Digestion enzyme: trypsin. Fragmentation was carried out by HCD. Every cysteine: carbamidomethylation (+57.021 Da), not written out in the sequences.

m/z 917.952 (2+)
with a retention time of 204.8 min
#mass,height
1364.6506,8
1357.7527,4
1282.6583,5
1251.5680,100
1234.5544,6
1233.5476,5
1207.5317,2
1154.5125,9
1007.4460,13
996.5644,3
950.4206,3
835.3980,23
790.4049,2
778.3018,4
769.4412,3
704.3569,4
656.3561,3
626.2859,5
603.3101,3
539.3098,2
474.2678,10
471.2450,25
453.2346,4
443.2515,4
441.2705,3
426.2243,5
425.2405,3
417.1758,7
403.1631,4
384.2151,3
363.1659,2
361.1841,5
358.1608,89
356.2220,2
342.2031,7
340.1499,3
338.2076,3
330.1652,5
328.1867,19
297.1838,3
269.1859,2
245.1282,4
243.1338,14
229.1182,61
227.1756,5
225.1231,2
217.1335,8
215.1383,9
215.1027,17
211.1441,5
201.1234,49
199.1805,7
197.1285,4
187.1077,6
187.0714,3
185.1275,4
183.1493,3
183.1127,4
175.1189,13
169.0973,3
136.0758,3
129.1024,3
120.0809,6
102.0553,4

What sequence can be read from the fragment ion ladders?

With m/z 917.952 and charge 2+, the precursor has a neutral mass of 1833.889 Da.

Here is the y series, read from the C-terminus and starting from water plus a proton (19.018):
y1 175.1189: +156.1011 = R
y(n) 361.1841: +186.0652 = possibly W, or A + D, or E + G
y(n) 474.2678: +113.0837 = L/I
y(n) 603.3101: +129.0423 = E
y(n) 704.3569: +101.0468 = T
y(n) 835.3980: +131.0411 = M
y(n) 950.4206: +115.0226 = D
y(n) 1007.4460: +57.0254 = G
y(n) 1154.5125: +147.0665 = F
y(n) 1251.5680: +97.0555 = P
y(n) 1364.6506: +113.0826 = L/I
Delta mass, final y ion to intact peptide (MH+): 470.25 = an open gap

b series, read from the N-terminus, beginning at a proton (1.007):
b2 229.1182: +228.1109 = possibly D + L/I, or E + V, or M + P
b3 358.1608: +129.0426 = E
b4 471.2450: +113.0842 = L/I

Reading, N- to C-terminus: {228.1109}ELLPFGDMTEL{186.0652}R (unresolved stretches are given as masses). Read L as L or I.

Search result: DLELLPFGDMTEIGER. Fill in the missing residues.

228.1109 Da is DL, whose residues add up to 228.111.
186.0652 Da is GE, whose residues add up to 186.064.
Whole peptide: calculated 1833.882 Da, measured 1833.889.

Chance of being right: 99%
Interpreted peaks:
y1 +R: 175.1189
y3 +GE: 361.1841
y4 +I: 474.2678
y5 +E: 603.3101
y6 +T: 704.3569
y7 +M: 835.3980
y8 +D: 950.4206
y9 +G: 1007.4460
y10 +F: 1154.5125
y11 +P: 1251.5680
y11^2: 626.2859
y12 +L: 1364.6506
b2 +DL: 229.1182
b3 +E: 358.1608
b4 +L: 471.2450
y11-H2O: 1233.5476
b3-H2O: 340.1499
b4-H2O: 453.2346
a2: 201.1234
a3: 330.1652
a4: 443.2515
internal LP-CO: 183.1493
internal GE: 187.0714
internal LL-CO: 199.1805
internal LP: 211.1441
internal LE-CO: 215.1383
internal PF-CO: 217.1335
internal LE-H2O: 225.1231
internal LL: 227.1756
internal LE: 243.1338
internal PF: 245.1282
internal PFGD: 417.1758
imm E: 102.0553
imm F: 120.0809
y11-H2O M+1: 1234.5544